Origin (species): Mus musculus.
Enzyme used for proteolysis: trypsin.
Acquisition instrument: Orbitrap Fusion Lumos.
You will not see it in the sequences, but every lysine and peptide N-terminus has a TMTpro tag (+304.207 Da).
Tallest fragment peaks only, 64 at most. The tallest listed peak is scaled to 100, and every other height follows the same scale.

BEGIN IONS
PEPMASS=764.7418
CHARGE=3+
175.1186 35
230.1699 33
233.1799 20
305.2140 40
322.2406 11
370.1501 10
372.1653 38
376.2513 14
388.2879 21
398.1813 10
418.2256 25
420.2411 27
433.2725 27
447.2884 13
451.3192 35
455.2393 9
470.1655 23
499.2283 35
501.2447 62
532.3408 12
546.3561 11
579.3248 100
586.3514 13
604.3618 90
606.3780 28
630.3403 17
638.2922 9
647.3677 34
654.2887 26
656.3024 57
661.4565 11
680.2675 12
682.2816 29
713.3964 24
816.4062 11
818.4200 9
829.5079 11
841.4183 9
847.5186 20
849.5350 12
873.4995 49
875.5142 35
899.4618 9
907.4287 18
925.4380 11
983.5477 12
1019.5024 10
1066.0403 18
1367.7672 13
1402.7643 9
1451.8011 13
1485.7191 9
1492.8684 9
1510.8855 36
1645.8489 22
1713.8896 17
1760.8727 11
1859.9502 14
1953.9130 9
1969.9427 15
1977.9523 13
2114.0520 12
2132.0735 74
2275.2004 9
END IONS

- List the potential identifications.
  QVDNEEKFDFSGLR, probability 0.99

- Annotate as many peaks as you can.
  [(175.1186, "y1+"), (305.2140, "whole tag"), (433.2725, "b1+"), (532.3408, "b2+"), (579.3248, "y5+"), (630.3403, "b3-NH3+"), (647.3677, "b3+"), (841.4183, "y7+"), (1019.5024, "b6+"), (1402.7643, "y9+"), (1451.8011, "b7+"), (1645.8489, "y11+"), (1713.8896, "b9+"), (1760.8727, "y12+"), (1859.9502, "y13+")]

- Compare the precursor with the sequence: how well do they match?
  The mass error is -0.3 ppm, as the calculated m/z is 764.7420.

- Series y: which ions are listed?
  y1, y5, y7, y9, y11, y12 and y13.

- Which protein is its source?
  Nck-associated protein 1-like (Nckap1l, Q8K1X4), residues 473 to 486.

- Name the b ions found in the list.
  b1, b2, b3, b6, b7 and b9.